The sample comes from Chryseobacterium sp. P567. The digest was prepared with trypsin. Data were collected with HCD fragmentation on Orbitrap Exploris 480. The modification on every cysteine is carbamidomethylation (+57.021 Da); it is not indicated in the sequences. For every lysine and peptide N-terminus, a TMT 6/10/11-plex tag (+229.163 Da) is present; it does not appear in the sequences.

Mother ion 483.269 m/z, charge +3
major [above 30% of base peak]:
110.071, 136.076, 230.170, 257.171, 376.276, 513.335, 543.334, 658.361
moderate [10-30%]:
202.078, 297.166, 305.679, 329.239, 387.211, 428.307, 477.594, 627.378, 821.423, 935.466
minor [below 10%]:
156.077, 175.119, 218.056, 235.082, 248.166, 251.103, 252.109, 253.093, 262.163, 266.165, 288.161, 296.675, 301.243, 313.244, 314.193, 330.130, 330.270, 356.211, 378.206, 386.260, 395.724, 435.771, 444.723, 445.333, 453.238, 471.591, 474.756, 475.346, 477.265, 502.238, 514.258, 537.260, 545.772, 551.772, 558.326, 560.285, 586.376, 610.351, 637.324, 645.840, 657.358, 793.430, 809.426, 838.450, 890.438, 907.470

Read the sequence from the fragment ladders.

From precursor m/z 483.269 and charge 3+, the neutral mass comes to 1446.785 Da.

y ions, from the C-terminus, starting at water plus a proton (19.018):
y1 376.276: +357.258 = K(+229.16)
y2 513.335: +137.059 = H
y3 627.378: +114.043 = N
Going from the last y ion to the whole peptide (MH+): 820.41 = a gap (residues unknown)

b ions, from the N-terminus, starting at a proton (1.007):
b1 329.239: +328.232 = V with the terminal +229.16
b2 428.307: +99.068 = V
b3 543.334: +115.027 = D
b4 658.361: +115.027 = D
b5 821.423: +163.062 = Y
b6 935.466: +114.043 = N
(MH+ - H2O) less the final b ion: 494.32 = maybe H + K(+229.16); order not shown

Match = VVDDYNHK, mass (calc.) = 1446.787 Da.

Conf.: 99%
What each peak is:
mz,ion
110.071,Imm-H
136.076,Imm-Y
230.170,intact tag
252.109,internal NH
257.171,y2++
301.243,a1
305.679,y3-NH3++
314.193,y3++
329.239,b1
330.130,internal VDD
376.276,y1
387.211,y4-NH3++
395.724,y4++
428.307,b2
444.723,y5-NH3++
453.238,y5++
477.265,p-H2O+++
477.594,p-NH3+++
502.238,y6-NH3++
513.335,y2
543.334,b3
551.772,y7-NH3++
560.285,y7++
610.351,y3-NH3
627.378,y3
658.361,b4
793.430,a5
821.423,b5
907.470,a6
935.466,b6